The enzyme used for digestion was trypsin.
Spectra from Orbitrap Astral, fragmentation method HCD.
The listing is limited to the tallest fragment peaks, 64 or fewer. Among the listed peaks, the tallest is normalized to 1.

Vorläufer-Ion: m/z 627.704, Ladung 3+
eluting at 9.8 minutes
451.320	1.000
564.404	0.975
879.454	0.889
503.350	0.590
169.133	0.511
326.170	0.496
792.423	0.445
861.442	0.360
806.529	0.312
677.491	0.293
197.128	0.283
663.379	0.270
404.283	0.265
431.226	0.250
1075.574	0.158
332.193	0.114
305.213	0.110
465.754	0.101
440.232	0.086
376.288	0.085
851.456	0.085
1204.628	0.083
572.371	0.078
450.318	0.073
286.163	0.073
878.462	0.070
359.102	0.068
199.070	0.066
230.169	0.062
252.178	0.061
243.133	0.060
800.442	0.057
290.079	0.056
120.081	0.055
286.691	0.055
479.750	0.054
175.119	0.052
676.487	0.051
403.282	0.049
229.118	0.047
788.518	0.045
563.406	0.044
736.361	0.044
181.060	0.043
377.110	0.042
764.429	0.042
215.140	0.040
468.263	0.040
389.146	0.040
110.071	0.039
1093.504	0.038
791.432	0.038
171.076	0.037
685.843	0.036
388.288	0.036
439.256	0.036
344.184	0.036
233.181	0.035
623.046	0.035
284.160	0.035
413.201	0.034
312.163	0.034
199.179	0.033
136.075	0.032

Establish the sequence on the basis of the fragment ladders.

The precursor is at m/z 627.704, its charge is 3+, and its neutral mass is 1880.090 Da.

y series from the C-terminal end, starting value H2O + H+ (19.018):
y1 451.320: +432.302 = K(+304.21)
y2 564.404: +113.084 = L/I
y3 677.491: +113.087 = L/I
y4 806.529: +129.038 = E
Subtract the last y ion from the whole peptide (MH+): 1074.57 = residues not identified by this step

b ions read from the N-terminal end; the starting point is a proton (1.007):
b1 404.283: +403.276 = V with the terminal +304.21
b2 503.350: +99.067 = V
b3 663.379: +160.029 = C(+57.02)
b4 792.423: +129.044 = E
b5 879.454: +87.031 = S
b7 1075.574: +196.120 = tentatively P + V, order unknown
b8 1204.628: +129.054 = E
(MH+ - H2O) less the final b ion: 658.46 = residues not identified by this step

Combined: [TMTpro]-VVC[Carbamidomethyl]ES{196.120}ELLK[TMTpro]. These steps give only the mass of each gap. L = Leu or Ile.

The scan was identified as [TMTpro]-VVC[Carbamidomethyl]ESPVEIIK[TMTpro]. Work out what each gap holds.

- PV: calculated 196.121, observed 196.120
Calculated mass 1880.094 Da; observed 1880.090 Da.

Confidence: 99%
Peak identities: 451.320 -> y1 | 564.404 -> y2 | 677.491 -> y3 | 806.529 -> y4 | 404.283 -> b1 | 503.350 -> b2 | 663.379 -> b3 | 792.423 -> b4 | 879.454 -> b5 | 1075.574 -> b7 | 1204.628 -> b8 | 788.518 -> y4-H2O | 861.442 -> b5-H2O | 376.288 -> a1 | 764.429 -> a4 | 851.456 -> a5 | 169.133 -> int PV-CO | 197.128 -> int PV | 215.140 -> int EI-CO | 229.118 -> int VE | 243.133 -> int EI | 284.160 -> int SPV | 290.079 -> int C[Carbamidomethyl]E | 326.170 -> int PVE | 359.102 -> int C[Carbamidomethyl]ES-H2O | 377.110 -> int C[Carbamidomethyl]ES | 389.146 -> int VC[Carbamidomethyl]E | 413.201 -> int ESPV | 439.256 -> int PVEI | 305.213 -> tag ion